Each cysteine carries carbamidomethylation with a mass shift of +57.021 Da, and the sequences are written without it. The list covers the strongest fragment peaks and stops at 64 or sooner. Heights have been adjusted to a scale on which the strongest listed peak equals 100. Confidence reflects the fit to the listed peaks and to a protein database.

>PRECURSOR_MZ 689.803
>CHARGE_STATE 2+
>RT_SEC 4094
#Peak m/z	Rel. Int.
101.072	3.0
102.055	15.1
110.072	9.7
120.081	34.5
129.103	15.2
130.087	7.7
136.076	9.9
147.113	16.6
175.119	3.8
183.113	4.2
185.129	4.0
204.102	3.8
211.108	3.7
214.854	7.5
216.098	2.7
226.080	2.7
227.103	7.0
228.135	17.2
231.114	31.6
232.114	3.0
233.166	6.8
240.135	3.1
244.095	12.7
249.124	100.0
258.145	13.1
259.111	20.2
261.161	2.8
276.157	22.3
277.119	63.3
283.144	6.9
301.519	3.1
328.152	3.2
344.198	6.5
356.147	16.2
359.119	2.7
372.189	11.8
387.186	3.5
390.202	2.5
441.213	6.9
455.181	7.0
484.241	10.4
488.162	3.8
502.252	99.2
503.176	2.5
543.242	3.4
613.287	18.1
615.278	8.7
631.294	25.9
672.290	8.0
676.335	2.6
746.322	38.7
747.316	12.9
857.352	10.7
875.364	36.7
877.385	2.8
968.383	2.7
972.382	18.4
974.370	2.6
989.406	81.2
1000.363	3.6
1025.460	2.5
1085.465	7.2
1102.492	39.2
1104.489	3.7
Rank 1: EFLNEDEPEEK
Probability: 0.99
Modified residues: none
Elemental formula: C59H87N13O25
Calculated mass: 1377.5936 Da
Measured neutral mass: 1377.591 Da
Annotation: 249.12 a2 | 502.25 y4 | 989.41 y8 | 277.12 b2 | 1102.49 y9 | 746.32 y6 | 875.36 y7 | 120.08 imm F | 631.29 y5 | 276.16 y2 | 259.11 b2-18 | 972.38 y8-17 | 613.29 y5-18 | 228.14 int. LN | 147.11 y1 | 356.15 int. EPE | 129.10 y1-18 | 102.06 a1 | 258.15 y2-18 | 244.10 int. NE | 372.19 b3-18 | 857.35 y7-18 | 484.24 y4-18 | 615.28 b5-18 | 130.09 y1-17 | 1085.47 y9-17 | 227.10 int. EP | 233.17 int. FL-28 | 488.16 int. NEDE | 387.19 y3-18 | 261.16 int. FL | 359.12 int. NED | 216.10 int. NE-28 | 390.20 b3

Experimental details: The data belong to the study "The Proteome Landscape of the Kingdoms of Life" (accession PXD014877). Digest: trypsin. Acquired on Q Exactive with HCD.